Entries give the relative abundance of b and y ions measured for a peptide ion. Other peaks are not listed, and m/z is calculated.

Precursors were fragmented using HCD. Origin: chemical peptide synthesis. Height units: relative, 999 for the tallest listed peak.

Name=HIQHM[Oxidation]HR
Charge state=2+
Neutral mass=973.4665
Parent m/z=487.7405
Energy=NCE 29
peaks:
(175.119 298)[y1] (251.150 836)[b2] (298.640 32)[y4(2+)]
(312.178 125)[y2] (362.669 13)[y5(2+)] (379.209 95)[b3]
(419.211 263)[y6(2+)] (459.213 91)[y3] (516.268 43)[b4]
(596.272 290)[y4] (663.303 48)[b5] (724.331 999)[y5]
(800.362 71)[b6] (837.415 242)[y6]

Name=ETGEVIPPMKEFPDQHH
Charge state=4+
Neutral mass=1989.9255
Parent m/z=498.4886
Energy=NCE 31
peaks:
(147.071 4)[y2(2+)] (156.077 999)[y1] (231.098 41)[b2]
(288.119 97)[b3] (293.136 66)[y2] (317.141 88)[y5(2+)]
(390.675 10)[y6(2+)] (417.162 112)[b4] (421.194 72)[y3]
(422.529 34)[y10(3+)] (454.880 214)[y11(3+)] (516.230 110)[b5]
(519.244 61)[y8(2+)] (536.221 42)[y4] (584.764 29)[y9(2+)]
(629.314 18)[b6] (633.274 367)[y5] (633.290 367)[y10(2+)]
(681.817 338)[y11(2+)] (780.342 57)[y6] (909.385 30)[y7]

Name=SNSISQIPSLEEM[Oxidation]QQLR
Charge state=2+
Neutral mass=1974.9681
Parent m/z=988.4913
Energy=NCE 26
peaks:
(175.119 14)[y1] (202.082 19)[b2] (288.203 10)[y2]
(289.114 48)[b3] (402.198 41)[b4] (416.262 7)[y3]
(489.230 21)[b5] (544.320 11)[y4] (617.289 71)[b6]
(623.808 39)[y10(2+)] (680.350 18)[y11(2+)] (691.356 17)[y5]
(730.373 135)[b7] (744.380 3)[y12(2+)] (787.896 10)[y13(2+)]
(820.398 30)[y6] (827.426 4)[b8] (887.954 3)[y15(2+)]
(914.458 3)[b9] (949.441 46)[y7] (1027.542 6)[b10]
(1062.525 15)[y8] (1149.557 23)[y9] (1156.584 3)[b11]
(1246.610 999)[y10] (1359.694 88)[y11] (1487.752 22)[y12]
(1574.784 68)[y13] (1687.868 2)[y14] (1688.780 2)[b15]
(1801.864 2)[b16]

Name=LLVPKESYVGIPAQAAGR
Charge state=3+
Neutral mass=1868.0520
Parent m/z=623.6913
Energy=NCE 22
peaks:
(175.119 2)[y1] (227.175 159)[b2] (232.140 9)[y2]
(251.640 4)[y5(2+)] (303.178 15)[y3] (326.244 126)[b3]
(335.685 914)[y7(2+)] (374.215 26)[y4] (392.227 26)[y8(2+)]
(420.738 7)[y9(2+)] (423.297 2)[b4] (465.768 6)[b8(2+)]
(470.272 6)[y10(2+)] (502.273 46)[y5] (515.303 17)[b9(2+)]
(543.813 98)[b10(2+)] (573.310 37)[y6] (600.355 78)[b11(2+)]
(648.882 6)[b12(2+)] (670.363 999)[y7] (680.434 1)[b6]
(684.400 3)[b13(2+)] (767.466 3)[b7] (772.415 77)[y15(2+)]
(783.447 9)[y8] (783.948 4)[b15(2+)] (819.467 2)[b16(2+)]
(821.949 47)[y16(2+)] (840.469 63)[y9] (878.491 4)[y17(2+)]
(930.529 33)[b8] (939.537 3)[y10] (1029.598 21)[b9]
(1086.619 250)[b10] (1199.703 145)[b11]

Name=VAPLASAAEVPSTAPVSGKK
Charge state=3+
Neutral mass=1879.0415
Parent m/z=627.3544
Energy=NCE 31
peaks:
(147.113 202)[y1] (171.113 152)[b2] (268.166 175)[b3]
(308.195 91)[y6(2+)] (381.250 53)[b4] (419.261 56)[y4]
(452.287 139)[b5] (486.280 976)[y10(2+)] (535.814 82)[y11(2+)]
(539.319 25)[b6] (610.356 41)[b7] (615.382 441)[y6]
(681.393 91)[b8] (686.420 130)[y7] (714.888 93)[y15(2+)]
(750.407 178)[y16(2+)] (787.467 171)[y8] (810.436 272)[b9]
(855.475 117)[y18(2+)] (874.499 213)[y9] (909.504 119)[b10]
(971.552 999)[y10] (1070.620 59)[y11] (1199.663 41)[y12]

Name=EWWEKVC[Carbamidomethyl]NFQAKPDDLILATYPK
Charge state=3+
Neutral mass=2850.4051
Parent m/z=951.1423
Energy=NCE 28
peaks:
(147.113 98)[y1] (244.166 999)[y2] (316.129 408)[b2]
(407.229 171)[y3] (502.208 122)[b3] (508.277 138)[y4]
(579.314 123)[y5] (623.340 83)[y11(2+)] (631.251 115)[b4]
(687.387 103)[y12(2+)] (692.398 99)[y6] (722.906 31)[y13(2+)]
(759.346 52)[b5] (858.414 163)[b6] (917.491 49)[y16(2+)]
(918.566 70)[y8] (997.506 145)[y17(2+)] (1018.445 45)[b7]
(1023.973 37)[b16(2+)] (1033.593 83)[y9] (1047.040 186)[y18(2+)]
(1080.515 82)[b17(2+)] (1111.088 118)[y19(2+)] (1132.488 50)[b8]
(1148.620 93)[y10] (1175.609 124)[y20(2+)] (1223.099 39)[b20(2+)]
(1245.672 994)[y11] (1268.649 66)[y21(2+)] (1279.556 32)[b9]
(1373.767 91)[y12] (1407.615 81)[b10] (1444.805 43)[y13]
(1478.652 54)[b11]

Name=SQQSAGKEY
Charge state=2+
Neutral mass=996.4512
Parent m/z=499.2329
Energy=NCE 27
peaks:
(182.081 686)[y1] (216.098 999)[b2] (344.156 199)[b3]
(391.688 137)[y7(2+)] (408.696 87)[b8(2+)] (431.188 96)[b4]
(439.219 128)[y3] (455.717 90)[y8(2+)] (496.240 307)[y4]
(567.277 205)[y5] (654.309 580)[y6] (782.368 612)[y7]
(816.385 196)[b8]

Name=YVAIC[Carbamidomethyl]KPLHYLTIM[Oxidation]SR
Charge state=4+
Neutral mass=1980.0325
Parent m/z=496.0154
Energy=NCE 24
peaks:
(175.119 5)[y1] (205.097 5)[y3(2+)] (261.639 13)[y4(2+)]
(262.151 16)[y2] (263.139 144)[b2] (312.163 7)[y5(2+)]
(334.176 24)[b3] (361.532 4)[b9(3+)] (368.197 2)[b6(2+)]
(368.705 5)[y6(2+)] (409.186 67)[y3] (415.886 20)[b10(3+)]
(416.225 23)[y10(3+)] (447.260 9)[b4] (450.236 13)[y7(2+)]
(453.581 20)[b11(3+)] (458.924 3)[y11(3+)] (473.265 7)[b8(2+)]
(487.264 21)[b12(3+)] (512.267 35)[y12(3+)] (518.766 13)[y8(2+)]
(522.270 40)[y4] (541.794 40)[b9(2+)] (549.962 55)[y13(3+)]
(573.641 999)[y14(3+)] (573.970 935)[b14(3+)] (575.308 4)[y9(2+)]
(606.664 237)[y15(3+)] (623.318 131)[y5] (623.326 131)[b10(2+)]
(623.834 87)[y10(2+)] (679.868 13)[b11(2+)] (687.882 24)[y11(2+)]
(730.392 33)[b12(2+)] (735.386 3)[b6] (736.402 50)[y6]
(767.897 67)[y12(2+)] (786.934 4)[b13(2+)] (824.439 11)[y13(2+)]
(859.958 3)[y14(2+)] (860.452 4)[b14(2+)] (899.466 23)[y7]

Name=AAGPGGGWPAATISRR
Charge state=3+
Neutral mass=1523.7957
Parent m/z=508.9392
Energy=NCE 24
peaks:
(143.081 170)[b2] (175.119 12)[y1] (200.103 108)[b3]
(297.156 14)[b4] (354.177 28)[b5] (411.199 26)[b6]
(436.259 104)[y8(2+)] (529.299 68)[y9(2+)] (557.809 183)[y10(2+)]
(586.320 309)[y11(2+)] (614.831 775)[y12(2+)] (663.357 537)[y13(2+)]
(691.868 999)[y14(2+)] (727.387 71)[y15(2+)]

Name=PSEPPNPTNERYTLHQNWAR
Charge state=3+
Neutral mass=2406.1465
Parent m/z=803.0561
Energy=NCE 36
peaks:
(175.119 231)[y1] (185.092 279)[b2] (314.135 140)[b3]
(406.202 90)[y6(2+)] (411.187 75)[b4] (546.278 75)[y4]
(674.337 110)[y5] (811.396 89)[y6] (893.443 759)[y14(2+)]
(950.464 222)[y15(2+)] (998.990 834)[y16(2+)] (1047.517 999)[y17(2+)]
(1155.554 130)[y19(2+)]

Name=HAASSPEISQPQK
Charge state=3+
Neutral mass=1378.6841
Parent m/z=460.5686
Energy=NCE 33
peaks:
(147.113 126)[y1] (209.103 259)[b2] (275.171 50)[y2]
(276.132 54)[b6(2+)] (280.140 132)[b3] (340.654 15)[b7(2+)]
(367.172 96)[b4] (372.224 999)[y3] (397.196 17)[b8(2+)]
(454.204 671)[b5] (463.751 106)[y8(2+)] (500.283 32)[y4]
(551.257 20)[b6] (587.315 529)[y5] (680.300 614)[b7]
(700.399 337)[y6] (793.384 39)[b8] (829.441 106)[y7]

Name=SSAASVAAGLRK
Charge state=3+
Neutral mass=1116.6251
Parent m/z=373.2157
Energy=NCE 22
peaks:
(147.113 13)[y1] (175.071 200)[b2] (237.163 9)[y4(2+)]
(246.108 22)[b3] (272.682 26)[y5(2+)] (303.214 7)[y2]
(308.200 49)[y6(2+)] (317.146 16)[b4] (357.735 47)[y7(2+)]
(401.251 205)[y8(2+)] (404.178 5)[b5] (416.298 8)[y3]
(436.769 391)[y9(2+)] (472.288 999)[y10(2+)] (503.246 6)[b6]
(515.804 323)[y11(2+)] (544.357 142)[y5] (574.283 3)[b7]
(615.394 192)[y6] (714.462 29)[y7] (801.494 39)[y8]
(872.531 6)[y9]

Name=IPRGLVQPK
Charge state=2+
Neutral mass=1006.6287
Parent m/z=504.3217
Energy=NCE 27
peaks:
(147.113 58)[y1] (211.144 8)[b2] (244.166 999)[y2]
(318.713 7)[b6(2+)] (367.245 23)[b3] (372.224 27)[y3]
(382.742 79)[b7(2+)] (399.253 29)[y7(2+)] (424.267 4)[b4]
(431.269 25)[b8(2+)] (447.780 140)[y8(2+)] (471.293 8)[y4]
(537.351 30)[b5] (636.419 201)[b6] (641.398 21)[y6]
(764.478 992)[b7] (797.499 8)[y7] (894.552 20)[y8]

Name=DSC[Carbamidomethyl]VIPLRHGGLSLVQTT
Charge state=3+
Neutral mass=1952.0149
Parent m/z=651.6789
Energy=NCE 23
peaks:
(120.066 181)[y1] (203.066 28)[b2] (221.113 455)[y2]
(349.172 70)[y3] (363.097 53)[b3] (448.240 5)[y4]
(462.165 101)[b4] (506.775 5)[y10(2+)] (539.777 13)[b9(2+)]
(568.287 8)[b10(2+)] (575.249 64)[b5] (653.340 29)[b12(2+)]
(689.894 40)[y13(2+)] (696.856 54)[b13(2+)] (746.436 42)[y14(2+)]
(753.398 278)[b14(2+)] (795.970 40)[y15(2+)] (802.932 628)[b15(2+)]
(866.962 999)[b16(2+)] (875.985 33)[y16(2+)] (917.486 167)[b17(2+)]
(1012.542 7)[y10] (1078.546 6)[b9]